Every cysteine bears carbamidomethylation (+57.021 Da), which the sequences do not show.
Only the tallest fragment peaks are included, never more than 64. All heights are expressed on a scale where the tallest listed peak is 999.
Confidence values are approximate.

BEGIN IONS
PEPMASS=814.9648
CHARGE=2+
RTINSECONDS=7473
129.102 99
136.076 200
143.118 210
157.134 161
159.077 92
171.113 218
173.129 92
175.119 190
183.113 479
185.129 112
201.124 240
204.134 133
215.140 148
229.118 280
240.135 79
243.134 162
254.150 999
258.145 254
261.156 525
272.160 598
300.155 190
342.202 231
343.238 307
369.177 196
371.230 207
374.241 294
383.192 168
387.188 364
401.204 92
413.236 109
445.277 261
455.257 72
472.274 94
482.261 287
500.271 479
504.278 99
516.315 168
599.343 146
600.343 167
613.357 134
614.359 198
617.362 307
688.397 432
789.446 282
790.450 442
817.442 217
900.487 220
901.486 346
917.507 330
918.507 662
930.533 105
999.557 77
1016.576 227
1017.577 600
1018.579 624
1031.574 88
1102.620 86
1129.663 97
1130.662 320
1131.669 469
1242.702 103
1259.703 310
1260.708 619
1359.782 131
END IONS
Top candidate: ISAVELVQTATAALGGK - 0.99
Mods: none | Formula: C71H125N19O24 | Theoretical neutral mass: 1627.9145 Da | Precursor mass error: +0.3 ppm | Share of listed intensity explained: 57% | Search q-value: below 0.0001
Annotation: y2 204.134, y3 261.156, y4 374.241, y5 445.277, y6 516.315, y7 617.362, y8 688.397, y9 789.446, y10 917.507, y11 1016.576, y12 1129.663, b2 201.124, b3 272.160, b4 371.230, b5 500.271, b6 613.357, y1-H2O 129.102, y10-NH3 900.487, y11-NH3 999.557, b2-H2O 183.113, b3-H2O 254.150, b5-H2O 482.261, a2 173.129, a5 472.274, int(AV-CO) 143.118, int(AL-CO) 157.134, int(SA) 159.077, int(AV) 171.113, int(AL) 185.129, int(EL-CO) 215.140, int(VE) 229.118, int(SAV-H2O) 240.135, int(EL) 243.134, int(SAV) 258.145, int(AVE) 300.155, int(VEL) 342.202, int(SAVE) 387.188

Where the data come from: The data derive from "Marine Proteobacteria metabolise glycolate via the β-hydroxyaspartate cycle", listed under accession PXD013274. Sample source (organism): Paracoccus denitrificans PD1222. Recorded for this sample: strain: PD1222; material: cells; time: mid-exponential phase; extract: SDS lysate, tryptic peptides (SP3). Cleavage enzyme: trypsin. MS/MS acquired on Q Exactive.